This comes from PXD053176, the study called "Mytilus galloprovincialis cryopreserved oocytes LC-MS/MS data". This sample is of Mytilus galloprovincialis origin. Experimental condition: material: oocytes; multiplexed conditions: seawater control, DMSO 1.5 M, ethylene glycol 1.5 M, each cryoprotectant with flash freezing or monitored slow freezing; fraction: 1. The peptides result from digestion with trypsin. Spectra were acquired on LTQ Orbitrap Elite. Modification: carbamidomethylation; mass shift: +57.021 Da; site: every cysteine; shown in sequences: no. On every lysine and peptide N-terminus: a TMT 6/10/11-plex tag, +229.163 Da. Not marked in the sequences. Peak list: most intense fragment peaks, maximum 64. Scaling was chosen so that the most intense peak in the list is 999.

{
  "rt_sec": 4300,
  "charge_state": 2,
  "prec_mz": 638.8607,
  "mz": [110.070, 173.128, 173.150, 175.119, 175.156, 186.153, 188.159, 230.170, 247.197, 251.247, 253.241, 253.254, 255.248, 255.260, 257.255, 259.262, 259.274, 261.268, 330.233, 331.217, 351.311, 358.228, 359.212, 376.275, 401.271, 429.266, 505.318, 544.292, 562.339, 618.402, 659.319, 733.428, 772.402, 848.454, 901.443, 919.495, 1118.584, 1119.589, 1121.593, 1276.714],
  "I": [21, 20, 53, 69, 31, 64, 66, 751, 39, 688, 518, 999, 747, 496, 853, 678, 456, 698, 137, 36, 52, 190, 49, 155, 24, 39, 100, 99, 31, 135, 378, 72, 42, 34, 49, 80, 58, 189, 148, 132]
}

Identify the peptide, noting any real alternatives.
QADDIEK [99%]

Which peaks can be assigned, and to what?
tag ion 230.170
a(1) 330.233
b(1) 358.228
y(1) 376.275
a(2) 401.271
b(2) 429.266
y(2) 505.318
b(3) 544.292
y(3) 618.402
b(4) 659.319
y(4) 733.428
b(5) 772.402
y(5) 848.454
b(6) 901.443
y(6) 919.495
p 1276.714

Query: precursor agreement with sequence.
The expected m/z is 638.8611, making the error -0.6 ppm.

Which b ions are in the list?
b1, b2, b3, b4, b5 and b6.

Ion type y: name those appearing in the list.
y1, y2, y3, y4, y5 and y6.